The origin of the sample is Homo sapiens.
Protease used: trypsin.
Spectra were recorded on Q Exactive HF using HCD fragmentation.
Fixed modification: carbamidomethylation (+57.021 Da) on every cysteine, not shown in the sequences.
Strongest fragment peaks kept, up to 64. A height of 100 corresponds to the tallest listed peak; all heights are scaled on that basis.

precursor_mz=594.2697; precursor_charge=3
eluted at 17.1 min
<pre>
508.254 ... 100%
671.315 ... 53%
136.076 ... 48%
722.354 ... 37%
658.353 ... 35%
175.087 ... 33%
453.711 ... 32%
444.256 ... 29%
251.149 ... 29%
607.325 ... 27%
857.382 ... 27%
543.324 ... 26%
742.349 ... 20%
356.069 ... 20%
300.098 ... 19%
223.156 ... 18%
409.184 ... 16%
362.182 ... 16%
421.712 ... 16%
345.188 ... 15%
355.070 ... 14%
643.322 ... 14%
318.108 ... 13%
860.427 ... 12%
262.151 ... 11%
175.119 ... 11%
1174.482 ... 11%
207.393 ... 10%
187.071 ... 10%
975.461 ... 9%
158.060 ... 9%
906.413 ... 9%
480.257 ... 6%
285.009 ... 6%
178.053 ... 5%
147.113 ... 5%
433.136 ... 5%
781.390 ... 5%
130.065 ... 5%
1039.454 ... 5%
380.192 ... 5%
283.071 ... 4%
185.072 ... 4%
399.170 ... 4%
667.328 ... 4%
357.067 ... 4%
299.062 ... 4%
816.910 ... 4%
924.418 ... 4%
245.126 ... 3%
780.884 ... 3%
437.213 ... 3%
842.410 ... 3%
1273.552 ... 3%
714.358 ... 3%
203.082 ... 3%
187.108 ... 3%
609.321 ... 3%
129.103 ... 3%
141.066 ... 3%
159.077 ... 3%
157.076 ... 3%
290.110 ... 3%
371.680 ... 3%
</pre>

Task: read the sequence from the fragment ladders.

Precursor m/z 594.2697 at 3+ works out to 1779.787 Da neutral mass.

y series, C-terminal end first, starting from the mass of water plus a proton (19.018):
y1 175.119: +156.101 = R
y2 262.151: +87.032 = S
y3 409.184: +147.033 = M(+15.99)
y5 607.325: +198.141 = maybe V + V
y6 722.354: +115.029 = D
y(n) 924.418: +202.064 = a gap (could be A + M, or D + S, in either order)
y(n) 1039.454: +115.036 = D
Beyond the last y ion, up to the whole peptide (MH+): 741.34 = a gap, left open

b ions in order from the N-terminus, measured from a proton (1.007):
b2 251.149: +250.142 = a gap (could be H + L/I, in either order)
b3 380.192: +129.043 = E
b4 437.213: +57.021 = G
b5 508.254: +71.041 = A
b6 671.315: +163.061 = Y
b7 742.349: +71.034 = A
b8 857.382: +115.033 = D
b10 1174.482: +317.100 = a gap (could be M + W, in either order)
b11 1273.552: +99.070 = V

From b 1273.552, y 409.184 and the neutral mass: 99.07 = V

Partial sequence: {250.142}EGAYAD{202.064}DVVM(+15.99)SR.

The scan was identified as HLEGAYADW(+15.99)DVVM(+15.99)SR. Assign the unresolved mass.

250.142: HL, 250.143 by calculation
202.064: W(+15.99), 202.074 by calculation
Its calculated mass is 1779.789 Da, and the precursor gives 1779.787.

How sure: 0.90
Marked peaks: 136.076 = imm. Y | 159.077 = int(EG-CO) | 175.119 = y1 | 187.071 = int(EG) | 223.156 = a2 | 245.126 = y2-NH3 | 251.149 = b2 | 262.151 = y2 | 318.108 = int(DW(+15.99)) | 345.188 = y3-CH4SO | 362.182 = b3-H2O | 371.680 = b7 2+ | 380.192 = b3 | 409.184 = y3 | 433.136 = int(DW(+15.99)D) | 437.213 = b4 | 444.256 = y4-CH4SO | 453.711 = y7-H2O 2+ | 480.257 = a5 | 508.254 = b5 | 543.324 = y5-CH4SO | 607.325 = y5 | 643.322 = a6 | 658.353 = y6-CH4SO | 671.315 = b6 | 714.358 = a7 | 722.354 = y6 | 742.349 = b7 | 857.382 = b8 | 860.427 = y7-CH4SO | 906.413 = y7-H2O | 924.418 = y7 | 975.461 = y8-CH4SO | 1039.454 = y8 | 1174.482 = b10 | 1273.552 = b11